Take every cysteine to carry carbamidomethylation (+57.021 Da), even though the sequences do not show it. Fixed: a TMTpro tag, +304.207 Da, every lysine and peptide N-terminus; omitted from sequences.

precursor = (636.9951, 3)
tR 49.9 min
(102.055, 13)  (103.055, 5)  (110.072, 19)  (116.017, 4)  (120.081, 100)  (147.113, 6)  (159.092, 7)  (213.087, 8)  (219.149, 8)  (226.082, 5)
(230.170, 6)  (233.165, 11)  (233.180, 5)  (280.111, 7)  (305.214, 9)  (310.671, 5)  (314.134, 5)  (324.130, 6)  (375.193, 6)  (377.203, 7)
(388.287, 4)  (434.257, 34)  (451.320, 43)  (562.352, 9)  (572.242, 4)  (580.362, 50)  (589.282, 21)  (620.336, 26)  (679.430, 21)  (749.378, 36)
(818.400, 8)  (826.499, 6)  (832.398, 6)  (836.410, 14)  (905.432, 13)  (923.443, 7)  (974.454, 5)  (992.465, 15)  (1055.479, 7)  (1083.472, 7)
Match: EWESSCFVEK
Match confidence: near certain
Elemental formula: C73[13C]14H131N15[15N]4O26S
Intensity explained: 71%
Bonds covered: 9 of 9
Protein: Proteasome activator complex subunit 4 (PSME4, Q14997)
Order taken from the database: none
Peak assignments:
y1	451.32
y2	580.36
y3	679.43
y4	826.50
b1	434.26
b2	620.34
b3	749.38
b4	836.41
b5	923.44
b6	1083.47
y2-H2O	562.35
b4-H2O	818.40
b5-H2O	905.43
a6	1055.48
imm E	102.06
imm F	120.08
imm W	159.09
whole tag	305.21

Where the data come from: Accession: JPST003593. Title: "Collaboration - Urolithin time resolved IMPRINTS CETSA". The origin of the sample is Homo sapiens. Time-resolved IMPRINTS-CETSA was used to profile changes in protein thermal stability and abundance in HEK293 cells treated with urolithin. Cells from three biological replicates treated with DMSO or urolithin for 30 min, 2 h, 6 h and 12 h were heated and multiplexed with TMT16 labels, and each multiplex was fractionated before LC-MS. Sample conditions: strain: HEK293; material: cells; fraction: 8. Cleaved with trypsin. MS2 spectra: HCD, acquired on Q Exactive.